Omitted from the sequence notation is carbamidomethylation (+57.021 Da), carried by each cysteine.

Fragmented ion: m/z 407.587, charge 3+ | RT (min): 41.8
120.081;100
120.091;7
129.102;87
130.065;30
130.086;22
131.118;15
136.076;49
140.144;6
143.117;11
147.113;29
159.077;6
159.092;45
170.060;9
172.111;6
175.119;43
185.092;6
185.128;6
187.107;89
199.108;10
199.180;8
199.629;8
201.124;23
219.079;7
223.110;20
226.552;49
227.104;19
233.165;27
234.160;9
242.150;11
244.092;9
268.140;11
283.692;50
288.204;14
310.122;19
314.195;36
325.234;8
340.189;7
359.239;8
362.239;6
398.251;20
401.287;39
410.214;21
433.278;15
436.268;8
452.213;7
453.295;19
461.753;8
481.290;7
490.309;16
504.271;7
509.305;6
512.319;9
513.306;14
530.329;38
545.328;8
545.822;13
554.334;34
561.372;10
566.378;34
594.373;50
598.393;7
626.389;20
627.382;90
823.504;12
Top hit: LQRPVPEIIR (secure)
Mods: none
Elemental formula: C55H97N17O14
Monoisotopic mass: 1219.7401 Da
Bond coverage: 8 of 9
Termini: one end was not made by the enzyme
Explained peaks:
- 175.119: y1
- 199.629: b3^2
- 242.150: b2
- 288.204: y2
- 314.195: y5^2
- 340.189: int PEI
- 398.251: b3
- 401.287: y3
- 481.290: int QRPV
- 490.309: y8^2
- 512.319: y4-18
- 513.306: y4-17
- 530.329: y4
- 545.328: y9-18^2
- 545.822: y9-17^2
- 554.334: y9^2
- 566.378: a5
- 594.373: b5
- 627.382: y5
- 823.504: y7

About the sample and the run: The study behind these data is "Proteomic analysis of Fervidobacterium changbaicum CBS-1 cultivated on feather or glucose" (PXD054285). Sample species: Fervidobacterium changbaicum. Experimental condition: strain: CBS-1; genome: CP026721. enzyme=trypsin. MS used: Orbitrap Exploris 480.